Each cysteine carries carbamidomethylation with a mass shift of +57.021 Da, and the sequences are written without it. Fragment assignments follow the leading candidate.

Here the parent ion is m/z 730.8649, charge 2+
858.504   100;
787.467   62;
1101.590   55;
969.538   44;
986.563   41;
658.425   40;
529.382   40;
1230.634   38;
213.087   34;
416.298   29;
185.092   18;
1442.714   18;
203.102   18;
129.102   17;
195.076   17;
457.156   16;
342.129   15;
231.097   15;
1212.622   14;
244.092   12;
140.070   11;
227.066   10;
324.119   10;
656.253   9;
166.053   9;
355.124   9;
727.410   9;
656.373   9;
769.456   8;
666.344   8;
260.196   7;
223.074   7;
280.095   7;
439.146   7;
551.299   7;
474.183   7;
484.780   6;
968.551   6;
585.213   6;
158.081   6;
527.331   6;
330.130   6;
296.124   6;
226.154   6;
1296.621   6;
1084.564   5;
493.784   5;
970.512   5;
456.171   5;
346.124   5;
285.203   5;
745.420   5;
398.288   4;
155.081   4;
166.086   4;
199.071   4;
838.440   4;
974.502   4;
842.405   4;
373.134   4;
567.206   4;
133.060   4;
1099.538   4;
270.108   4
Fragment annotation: 260.196 (y2+ +KL), 416.298 (y3+ +R), 529.382 (y4+ +I), 658.425 (y5+ +E), 787.467 (y6+ +E), 858.504 (y7+ +A), 986.563 (y8+ +Q), 493.784 (y8++), 1101.590 (y9+ +D), 551.299 (y9++), 1230.634 (y10+ +E), 666.344 (y11++ +T), 231.097 (b2+ +ET), 398.288 (y3-H2O+), 769.456 (y6-H2O+), 968.551 (y8-H2O+), 969.538 (y8-NH3+), 484.780 (y8-H2O++), 1084.564 (y9-NH3+), 1212.622 (y10-H2O+), 213.087 (b2-H2O+), 342.129 (b3-H2O+), 457.156 (b4-H2O+), 585.213 (b5-H2O+), 656.253 (b6-H2O+), 203.102 (a2+), 244.092 (internal DQ), 285.203 (internal RK), 330.130 (internal AEE), 346.124 (internal TED), 355.124 (internal EDQ-H2O), 373.134 (internal EDQ), 474.183 (internal TEDQ), 527.331 (internal EIRK)
Suggested sequence: ETEDQAEEIRKL
Estimated probability: 0.99
Calculated mass: 1459.7155 Da
Error: -0.1 ppm
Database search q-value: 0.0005
From protein: DAZ protein 1 (daz-1, Q20870)
Taxon: Caenorhabditis elegans

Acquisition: This one is from Caenorhabditis elegans. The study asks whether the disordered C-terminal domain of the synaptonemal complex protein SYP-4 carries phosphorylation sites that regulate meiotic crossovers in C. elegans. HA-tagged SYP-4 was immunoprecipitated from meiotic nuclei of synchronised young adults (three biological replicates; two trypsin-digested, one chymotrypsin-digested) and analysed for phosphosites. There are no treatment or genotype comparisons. Sample details: strain: syp-4::ha(ie29); gfp::cosa-1(meIs8); genotype: HA-tagged SYP-4, GFP-tagged COSA-1; material: meiotic nuclei from germline; time: young adult (48 hours after L1); medium: peptone-enriched nematode growth medium with E. coli OP50; treatment: bait: anti-HA antibody (SYP-4::HA); extract: anti-HA immunoprecipitation, in-gel digestion. Proteins were proteolysed with chymotrypsin.